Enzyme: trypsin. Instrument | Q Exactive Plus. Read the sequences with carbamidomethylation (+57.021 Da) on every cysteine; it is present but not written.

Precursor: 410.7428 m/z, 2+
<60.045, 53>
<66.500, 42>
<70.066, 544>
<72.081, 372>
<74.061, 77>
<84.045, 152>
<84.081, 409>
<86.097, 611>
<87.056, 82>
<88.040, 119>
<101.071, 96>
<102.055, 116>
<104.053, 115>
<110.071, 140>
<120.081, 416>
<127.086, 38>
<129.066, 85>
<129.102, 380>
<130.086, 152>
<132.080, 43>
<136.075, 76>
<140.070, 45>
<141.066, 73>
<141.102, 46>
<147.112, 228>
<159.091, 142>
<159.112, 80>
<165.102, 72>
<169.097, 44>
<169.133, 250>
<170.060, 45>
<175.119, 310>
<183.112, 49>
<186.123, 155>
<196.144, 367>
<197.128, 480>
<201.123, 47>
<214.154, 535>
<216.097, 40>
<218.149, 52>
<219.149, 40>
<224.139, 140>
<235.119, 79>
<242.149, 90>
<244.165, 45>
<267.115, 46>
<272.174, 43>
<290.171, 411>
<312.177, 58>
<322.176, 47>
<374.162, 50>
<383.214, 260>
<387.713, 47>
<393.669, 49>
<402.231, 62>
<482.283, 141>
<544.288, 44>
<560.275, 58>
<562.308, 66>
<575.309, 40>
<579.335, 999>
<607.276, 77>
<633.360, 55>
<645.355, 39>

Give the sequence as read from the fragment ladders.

The precursor sits at m/z 410.7428 with charge 2+, so the neutral mass is 819.471 Da.

y ladder, starting at 19.018 for water plus a proton, read from the C-terminus:
y1 175.119: +156.101 = R
y2 312.177: +137.058 = H
y3 383.214: +71.037 = A
y4 482.283: +99.069 = V
y5 579.335: +97.052 = P
Gap between the last y ion and the whole peptide (MH+): 241.14 = a gap (could be L/I + Q, in either order)

From these steps alone: <gap 241.14>PVAHR.

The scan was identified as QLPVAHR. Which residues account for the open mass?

241.14: QL, 241.143 by calculation
Calculated mass 819.472 Da; observed 819.471 Da.

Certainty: 98%
Fragment annotation:
| m/z | ion |
|---|---|
| 70.07 | Imm-P |
| 72.08 | Imm-V |
| 84.05 | Imm-Q-17 |
| 86.10 | Imm-L/I |
| 101.07 | a1 |
| 110.07 | Imm-H |
| 169.13 | internal PV-28 |
| 175.12 | y1 |
| 197.13 | internal PV |
| 214.15 | a2 |
| 224.14 | b2-18 |
| 242.15 | b2 |
| 290.17 | y5^2+ |
| 312.18 | y2 |
| 322.18 | b3-17 |
| 383.21 | y3 |
| 402.23 | p-17^2+ |
| 482.28 | y4 |
| 562.31 | y5-17 |
| 579.34 | y5 |